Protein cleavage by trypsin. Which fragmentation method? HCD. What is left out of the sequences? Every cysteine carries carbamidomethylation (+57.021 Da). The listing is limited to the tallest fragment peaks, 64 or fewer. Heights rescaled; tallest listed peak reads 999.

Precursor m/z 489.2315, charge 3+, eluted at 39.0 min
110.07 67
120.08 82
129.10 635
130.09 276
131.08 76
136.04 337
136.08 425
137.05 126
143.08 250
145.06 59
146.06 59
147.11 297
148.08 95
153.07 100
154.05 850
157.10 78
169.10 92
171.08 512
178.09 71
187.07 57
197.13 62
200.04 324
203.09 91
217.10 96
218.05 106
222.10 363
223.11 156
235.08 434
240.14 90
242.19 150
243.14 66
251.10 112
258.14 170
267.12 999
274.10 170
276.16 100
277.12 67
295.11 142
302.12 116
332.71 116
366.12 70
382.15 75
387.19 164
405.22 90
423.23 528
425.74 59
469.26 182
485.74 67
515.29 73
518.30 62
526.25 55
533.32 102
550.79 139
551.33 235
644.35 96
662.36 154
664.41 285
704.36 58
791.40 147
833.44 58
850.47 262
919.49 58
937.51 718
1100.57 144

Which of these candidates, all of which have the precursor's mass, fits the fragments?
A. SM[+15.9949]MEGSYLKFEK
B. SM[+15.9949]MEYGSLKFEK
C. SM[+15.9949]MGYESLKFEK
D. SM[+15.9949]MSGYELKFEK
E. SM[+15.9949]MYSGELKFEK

Option: E; peptide: SM[+15.9949]MYSGELKFEK. Matched fragment ions of the b and y series: 10 for A, 10 for B, 10 for C, 10 for D and 14 for E.

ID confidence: confident
Peak assignments:
- y1, 147.11
- y2, 276.16
- y3, 423.23
- y4, 551.33
- y5, 664.41
- y5 2+, 332.71
- y7, 850.47
- y7 2+, 425.74
- y8, 937.51
- y8 2+, 469.26
- y9, 1100.57
- y9 2+, 550.79
- b2, 235.08
- b3, 366.12
- y1-H2O, 129.10
- y1-NH3, 130.09
- y2-H2O, 258.14
- y3-H2O, 405.22
- y4-H2O, 533.32
- y8-H2O, 919.49
- b2-CH4SO, 171.08
- b3-CH4SO, 302.12
- int SGE, 274.10
- int MYS, 382.15
- int SGEL, 387.19
- int ELKF, 518.30
- immonium F, 120.08
- immonium Y, 136.08